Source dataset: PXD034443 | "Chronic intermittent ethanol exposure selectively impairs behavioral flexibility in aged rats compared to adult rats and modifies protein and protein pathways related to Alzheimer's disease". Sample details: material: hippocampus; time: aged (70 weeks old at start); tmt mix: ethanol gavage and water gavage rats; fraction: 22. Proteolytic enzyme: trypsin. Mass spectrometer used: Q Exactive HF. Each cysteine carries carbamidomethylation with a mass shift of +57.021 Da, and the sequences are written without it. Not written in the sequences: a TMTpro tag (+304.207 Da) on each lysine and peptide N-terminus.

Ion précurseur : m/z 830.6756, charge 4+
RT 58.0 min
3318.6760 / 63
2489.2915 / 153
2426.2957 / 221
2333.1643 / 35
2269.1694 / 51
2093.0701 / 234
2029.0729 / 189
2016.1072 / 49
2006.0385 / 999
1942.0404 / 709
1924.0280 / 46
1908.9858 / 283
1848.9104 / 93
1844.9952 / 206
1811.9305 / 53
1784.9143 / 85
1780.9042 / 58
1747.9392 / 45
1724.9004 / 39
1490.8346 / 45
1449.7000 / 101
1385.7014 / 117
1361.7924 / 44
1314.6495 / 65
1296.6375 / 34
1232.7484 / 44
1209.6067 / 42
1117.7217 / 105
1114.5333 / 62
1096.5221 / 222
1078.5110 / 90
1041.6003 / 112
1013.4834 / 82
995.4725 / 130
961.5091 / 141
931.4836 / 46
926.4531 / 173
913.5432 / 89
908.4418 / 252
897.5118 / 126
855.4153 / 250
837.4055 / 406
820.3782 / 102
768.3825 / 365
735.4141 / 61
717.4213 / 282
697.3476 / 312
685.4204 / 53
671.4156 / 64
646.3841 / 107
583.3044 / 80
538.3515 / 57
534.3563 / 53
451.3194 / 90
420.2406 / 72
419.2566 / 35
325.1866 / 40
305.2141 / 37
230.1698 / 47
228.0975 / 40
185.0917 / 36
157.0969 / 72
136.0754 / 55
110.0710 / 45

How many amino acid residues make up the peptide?
The peptide has 22 residues.

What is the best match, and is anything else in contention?
DYNASASTISPPSSM[+15.9949]EEDKFSK [99%]

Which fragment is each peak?
mz,ion
2006.0385,y12
1942.0404,y12-CH4SO
837.4055,b5-H2O
768.3825,b4
697.3476,b3
1908.9858,y11
908.4418,b6-H2O
855.4153,b5
2093.0701,y13
1096.5221,b8-H2O
1844.9952,y11-CH4SO
2029.0729,y13-CH4SO
926.4531,b6
995.4725,b7-H2O
1117.7217,y4
451.3194,y1
1013.4834,b7
583.3044,b2
420.2406,b1
157.0969,internal SP-CO
1314.6495,b10
1114.5333,b8
538.3515,y2
136.0754,imm(Y)
685.4204,y3
1811.9305,y10
1490.8346,y7
1747.9392,y10-CH4SO
1232.7484,y5
1361.7924,y6
1209.6067,b9-H2O
1724.9004,y9
305.2141,tag ion
185.0917,internal SP
1296.6375,b10-H2O

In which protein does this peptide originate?
Microtubule-associated protein 1B (Map1b, P15205), residues 1192 to 1213.

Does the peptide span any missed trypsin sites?
1, C-terminal to K19.

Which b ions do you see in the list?
b1, b2, b3, b4, b5, b6, b7, b8 and b10.